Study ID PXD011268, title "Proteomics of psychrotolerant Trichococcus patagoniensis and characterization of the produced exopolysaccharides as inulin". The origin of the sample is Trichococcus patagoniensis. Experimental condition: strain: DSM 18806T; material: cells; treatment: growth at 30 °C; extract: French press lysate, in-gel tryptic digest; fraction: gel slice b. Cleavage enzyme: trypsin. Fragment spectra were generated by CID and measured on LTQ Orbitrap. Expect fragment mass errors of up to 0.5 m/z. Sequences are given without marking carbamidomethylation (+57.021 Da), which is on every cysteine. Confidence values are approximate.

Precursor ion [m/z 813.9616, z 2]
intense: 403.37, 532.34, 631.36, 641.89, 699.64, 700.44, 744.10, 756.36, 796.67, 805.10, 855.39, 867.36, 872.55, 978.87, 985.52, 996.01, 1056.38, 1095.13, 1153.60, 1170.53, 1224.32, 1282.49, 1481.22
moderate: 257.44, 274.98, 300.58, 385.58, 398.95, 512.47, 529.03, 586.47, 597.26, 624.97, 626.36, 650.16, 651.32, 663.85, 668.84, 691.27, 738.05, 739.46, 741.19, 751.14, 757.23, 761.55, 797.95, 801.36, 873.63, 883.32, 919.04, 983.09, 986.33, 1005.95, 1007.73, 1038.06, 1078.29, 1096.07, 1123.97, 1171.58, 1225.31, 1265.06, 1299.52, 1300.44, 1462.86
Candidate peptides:
1. DLVENAIQIVEKQK	confident, 99%
Modified residues: none
Chemical formula: C71H123N19O24
Share of listed intensity explained: 41%
Organism: Trichococcus patagoniensis
Measured neutral mass: 1625.909 Da
Assigned peaks: y13^2+ at 756.36, prec-H2O^2+ at 805.10, y10 at 1170.53, b11 at 1224.32, y8 at 985.52, y9 at 1056.38, y6 at 744.10, y5 at 631.36, y7 at 872.55, y3 at 403.37, y4 at 532.34, y11^2+ at 650.16, b8 at 883.32, y11 at 1299.52, y7 M+1 at 873.63, y8 M+1 at 986.33, y10 M+1 at 1171.58, y9^2+ at 529.03, b11 M+1 at 1225.31, y2 at 274.98